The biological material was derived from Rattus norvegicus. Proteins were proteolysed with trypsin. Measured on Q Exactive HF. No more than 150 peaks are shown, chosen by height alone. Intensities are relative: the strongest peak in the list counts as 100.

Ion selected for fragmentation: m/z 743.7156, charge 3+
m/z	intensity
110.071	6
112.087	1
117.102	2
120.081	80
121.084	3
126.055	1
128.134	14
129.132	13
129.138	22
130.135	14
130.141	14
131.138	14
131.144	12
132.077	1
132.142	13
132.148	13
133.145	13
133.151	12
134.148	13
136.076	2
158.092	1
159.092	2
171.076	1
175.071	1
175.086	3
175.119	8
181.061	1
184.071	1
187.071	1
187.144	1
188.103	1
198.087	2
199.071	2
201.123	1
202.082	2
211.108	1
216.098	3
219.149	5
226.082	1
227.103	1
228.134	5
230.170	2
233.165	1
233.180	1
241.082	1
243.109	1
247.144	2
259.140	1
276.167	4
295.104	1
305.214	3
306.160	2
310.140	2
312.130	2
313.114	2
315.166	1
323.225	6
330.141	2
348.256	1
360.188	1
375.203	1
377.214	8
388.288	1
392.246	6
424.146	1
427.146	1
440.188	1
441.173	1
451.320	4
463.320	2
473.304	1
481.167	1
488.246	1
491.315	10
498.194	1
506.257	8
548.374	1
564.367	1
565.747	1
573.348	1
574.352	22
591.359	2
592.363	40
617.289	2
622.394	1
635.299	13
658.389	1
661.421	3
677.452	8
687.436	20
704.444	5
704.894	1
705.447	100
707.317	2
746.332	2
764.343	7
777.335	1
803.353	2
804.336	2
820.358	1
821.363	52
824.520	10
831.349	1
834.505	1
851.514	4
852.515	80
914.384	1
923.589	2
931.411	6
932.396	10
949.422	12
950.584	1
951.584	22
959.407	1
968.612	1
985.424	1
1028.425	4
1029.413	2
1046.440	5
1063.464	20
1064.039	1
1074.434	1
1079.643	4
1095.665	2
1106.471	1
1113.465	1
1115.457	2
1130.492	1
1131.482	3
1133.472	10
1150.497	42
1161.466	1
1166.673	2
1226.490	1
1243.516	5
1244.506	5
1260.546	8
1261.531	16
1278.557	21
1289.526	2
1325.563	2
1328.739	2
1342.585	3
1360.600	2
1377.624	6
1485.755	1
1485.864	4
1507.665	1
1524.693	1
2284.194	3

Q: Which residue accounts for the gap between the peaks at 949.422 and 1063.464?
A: They sit 114.042 apart, and that matches asparagine (N) (residue mass 114.043).

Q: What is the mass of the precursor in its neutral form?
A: Taking the proton mass 1.00728 off the m/z and then multiplying by 3 gives 2228.125 Da.

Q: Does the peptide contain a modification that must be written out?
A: Yes, record a TMTpro tag on the N-terminus.

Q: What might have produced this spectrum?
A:
1. (tmtpro)-SVTLFVQSNQGEEETTR 0.99

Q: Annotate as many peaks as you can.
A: 175.119 [y1] | 276.167 [y2] | 377.214 [y3] | 506.257 [y4] | 635.299 [y5] | 764.343 [y6] | 821.363 [y7] | 949.422 [y8] | 1063.464 [y9] | 1150.497 [y10] | 1278.557 [y11] | 1377.624 [y12] | 1524.693 [y13] | 392.246 [b1] | 491.315 [b2] | 592.363 [b3] | 705.447 [b4] | 852.515 [b5] | 951.584 [b6] | 1079.643 [b7] | 1166.673 [b8] | 158.092 [y1-17] | 259.140 [y2-17] | 360.188 [y3-17] | 488.246 [y4-18] | 617.289 [y5-18] | 746.332 [y6-18] | 803.353 [y7-18] | 804.336 [y7-17] | 931.411 [y8-18] | 932.396 [y8-17] | 1046.440 [y9-17] | 1133.472 [y10-17] | 1260.546 [y11-18] | 1261.531 [y11-17] | 1360.600 [y12-17] | 1507.665 [y13-17] | 473.304 [b2-18] | 574.352 [b3-18] | 687.436 [b4-18] | 834.505 [b5-18] | 463.320 [a2] | 564.367 [a3] | 677.452 [a4] | 824.520 [a5] | 923.589 [a6] | 184.071 [internal SN-18] | 187.071 [internal GE] | 188.103 [internal QS-28] | 198.087 [internal QS-18] | 201.123 [internal VT] | 202.082 [internal SN] | 216.098 [internal QS] | 219.149 [internal FV-28] | 228.134 [internal VQ] | 243.109 [internal NQ] | 247.144 [internal FV] | 312.130 [internal QSN-18] | 315.166 [internal VQS] | 330.141 [internal QSN] | 375.203 [internal FVQ] | 112.087 [Imm-R-17] | 120.081 [Imm-F] | 305.214 [cleaved tag] | 128.134 [tag reporter] | 129.132 [tag reporter] | 129.138 [tag reporter] | 130.135 [tag reporter] | 130.141 [tag reporter] | 131.138 [tag reporter] | 131.144 [tag reporter] | 132.142 [tag reporter] | 132.148 [tag reporter] | 133.145 [tag reporter] | 133.151 [tag reporter] | 134.148 [tag reporter] | 121.084 [Imm-F M+1]

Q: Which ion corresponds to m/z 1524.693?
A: Ion y13 is the peak at m/z 1524.693: the last 13 residues (FVQSNQGEEETTR), charge 1+.

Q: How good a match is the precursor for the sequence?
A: +0.2 ppm, based on a calculated m/z of 743.7155.